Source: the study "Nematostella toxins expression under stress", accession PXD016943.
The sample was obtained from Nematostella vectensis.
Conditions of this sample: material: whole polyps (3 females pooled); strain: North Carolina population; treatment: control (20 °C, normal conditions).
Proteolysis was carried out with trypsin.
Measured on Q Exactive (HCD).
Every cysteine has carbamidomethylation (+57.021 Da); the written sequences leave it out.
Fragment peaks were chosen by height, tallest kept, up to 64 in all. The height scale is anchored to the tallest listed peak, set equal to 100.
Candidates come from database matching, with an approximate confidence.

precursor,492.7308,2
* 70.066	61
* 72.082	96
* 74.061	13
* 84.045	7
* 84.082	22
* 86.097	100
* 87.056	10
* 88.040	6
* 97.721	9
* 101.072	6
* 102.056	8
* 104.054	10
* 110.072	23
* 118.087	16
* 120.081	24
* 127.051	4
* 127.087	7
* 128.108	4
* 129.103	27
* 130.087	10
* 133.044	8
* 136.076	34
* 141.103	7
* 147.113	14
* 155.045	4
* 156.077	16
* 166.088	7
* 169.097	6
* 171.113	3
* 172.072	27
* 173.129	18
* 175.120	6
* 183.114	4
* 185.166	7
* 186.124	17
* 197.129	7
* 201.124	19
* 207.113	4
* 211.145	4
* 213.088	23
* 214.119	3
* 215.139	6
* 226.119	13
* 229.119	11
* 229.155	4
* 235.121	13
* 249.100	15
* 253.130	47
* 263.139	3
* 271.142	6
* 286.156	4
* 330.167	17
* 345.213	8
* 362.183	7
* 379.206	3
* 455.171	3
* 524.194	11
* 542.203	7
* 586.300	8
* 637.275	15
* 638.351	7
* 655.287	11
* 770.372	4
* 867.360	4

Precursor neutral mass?
It comes to 983.447 Da, via (m/z − 1.00728) × 2.

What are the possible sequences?
AMDHSIPDV, high

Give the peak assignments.
  118.087 y1
  330.167 y3
  455.171 b4
  542.203 b5
  655.287 b6
  867.360 b8
  524.194 b5-H2O
  637.275 b6-H2O
  173.129 internal SI-CO
  183.114 internal SI-H2O
  201.124 internal SI
  211.145 internal IP
  213.088 internal PD
  70.066 imm(P)
  72.082 imm(V)
  86.097 imm(L/I)
  88.040 imm(D)
  104.054 imm(M)
  110.072 imm(H)